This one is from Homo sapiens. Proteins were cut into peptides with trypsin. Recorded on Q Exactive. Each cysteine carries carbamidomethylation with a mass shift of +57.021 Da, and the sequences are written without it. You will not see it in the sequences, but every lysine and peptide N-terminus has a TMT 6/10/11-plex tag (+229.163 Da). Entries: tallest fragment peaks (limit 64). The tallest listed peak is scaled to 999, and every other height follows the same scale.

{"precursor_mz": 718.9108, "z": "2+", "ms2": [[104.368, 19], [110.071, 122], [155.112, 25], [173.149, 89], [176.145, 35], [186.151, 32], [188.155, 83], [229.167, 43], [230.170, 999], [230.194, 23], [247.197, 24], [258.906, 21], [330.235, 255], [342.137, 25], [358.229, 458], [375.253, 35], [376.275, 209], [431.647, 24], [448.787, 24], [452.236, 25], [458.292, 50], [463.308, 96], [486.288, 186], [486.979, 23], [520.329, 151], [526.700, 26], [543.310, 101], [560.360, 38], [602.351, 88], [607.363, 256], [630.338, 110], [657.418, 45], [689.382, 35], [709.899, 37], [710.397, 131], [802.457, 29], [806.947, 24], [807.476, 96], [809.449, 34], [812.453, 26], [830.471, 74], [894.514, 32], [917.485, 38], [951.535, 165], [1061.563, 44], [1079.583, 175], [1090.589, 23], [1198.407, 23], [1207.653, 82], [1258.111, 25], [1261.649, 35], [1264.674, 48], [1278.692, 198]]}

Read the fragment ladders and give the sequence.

For precursor m/z 718.9108 and charge 2+: neutral mass 1435.807 Da.

y ions: C-terminus first, starting mass water plus a proton (19.018):
y1 376.275: +357.257 = K(+229.16)
y2 463.308: +87.033 = S
y3 520.329: +57.021 = G
y4 607.363: +87.034 = S
y6 807.476: +200.113 = a gap that fits L/I + S, or T + V (order open)
y7 894.514: +87.038 = S
y8 951.535: +57.021 = G
y9 1079.583: +128.048 = Q
Mass difference, last y ion to MH+: 357.23 = Q with the terminal +229.16

With a proton (1.007) as the starting point, the b ladder from the N-terminus reads:
b1 358.229: +357.222 = Q with the terminal +229.16
b2 486.288: +128.059 = Q
b3 543.310: +57.022 = G
b4 630.338: +87.028 = S
b6 830.471: +200.133 = a gap that fits L/I + S, or T + V (order open)
b7 917.485: +87.014 = S
Remaining mass between the last b ion and MH+ - H2O: 501.32 = a stretch of undetermined residues

Reading, N- to C-terminus: QQGS{200.133}SGSK (unresolved stretches are given as masses).

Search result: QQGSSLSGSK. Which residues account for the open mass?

Gap 200.133 -> SL (200.116)
The whole peptide comes to 1435.804 Da, against 1435.807 measured.

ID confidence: confident
Peak labels: 230.17 = intact tag | 330.24 = a1 | 358.23 = b1 | 376.28 = y1 | 458.29 = a2 | 463.31 = y2 | 486.29 = b2 | 520.33 = y3 | 543.31 = b3 | 602.35 = a4 | 607.36 = y4 | 630.34 = b4 | 709.90 = precursor-H2O^2+ | 710.40 = precursor-NH3^2+ | 802.46 = a6 | 807.48 = y6 | 812.45 = b6-H2O | 830.47 = b6 | 894.51 = y7 | 917.49 = b7 | 951.54 = y8 | 1079.58 = y9